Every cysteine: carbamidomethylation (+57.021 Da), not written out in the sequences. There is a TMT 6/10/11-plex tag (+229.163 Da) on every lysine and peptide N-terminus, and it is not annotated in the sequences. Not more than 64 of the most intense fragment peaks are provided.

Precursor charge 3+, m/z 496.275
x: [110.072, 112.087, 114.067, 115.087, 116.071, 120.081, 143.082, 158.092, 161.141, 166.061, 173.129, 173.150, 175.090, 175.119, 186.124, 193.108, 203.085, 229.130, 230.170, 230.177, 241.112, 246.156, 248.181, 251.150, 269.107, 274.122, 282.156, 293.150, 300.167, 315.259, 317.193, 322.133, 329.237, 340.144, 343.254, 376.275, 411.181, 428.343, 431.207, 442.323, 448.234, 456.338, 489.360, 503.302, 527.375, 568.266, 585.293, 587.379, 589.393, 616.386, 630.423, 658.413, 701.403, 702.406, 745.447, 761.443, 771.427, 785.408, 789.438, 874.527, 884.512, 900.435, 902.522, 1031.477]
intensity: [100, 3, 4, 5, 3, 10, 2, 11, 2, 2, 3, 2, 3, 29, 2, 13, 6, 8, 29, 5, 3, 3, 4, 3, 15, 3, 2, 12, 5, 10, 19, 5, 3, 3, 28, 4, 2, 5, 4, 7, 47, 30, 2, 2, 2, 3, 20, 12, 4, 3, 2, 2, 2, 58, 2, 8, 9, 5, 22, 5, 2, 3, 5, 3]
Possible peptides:
1) LIMDSLHMAAR [0.99]
Modified residues: only the fixed ones; Bonds covered: 10 of 10; Protein's organism: Homo sapiens; Observed mass: 1485.803 Da; Order taken from the database: none
Fragment assignments:
mz,ion
110.072,immonium H
112.087,immonium R-17
115.087,AA-28 internal
143.082,AA internal
158.092,y1-17
175.090,MA-28 internal
175.119,y1
203.085,MA internal
229.130,y2-17
230.170,cleaved tag
241.112,HM-28 internal
246.156,y2
251.150,LH internal
269.107,HM internal
274.122,MAA internal
293.150,y5(2+)
300.167,y3-17
315.259,a1
317.193,y3
340.144,HMA internal
343.254,b1
411.181,HMAA internal
428.343,a2
431.207,y4-17
448.234,y4
456.338,b2
568.266,y5-17
585.293,y5
587.379,b3
702.406,b4
761.443,a5
771.427,b5-18
785.408,y7
789.438,b5
874.527,a6
884.512,b6-18
900.435,y8
902.522,b6
1031.477,y9

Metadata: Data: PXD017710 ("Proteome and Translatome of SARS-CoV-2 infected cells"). Organism of origin: Homo sapiens. For digestion, trypsin was used. Instrument: Q Exactive HF, HCD.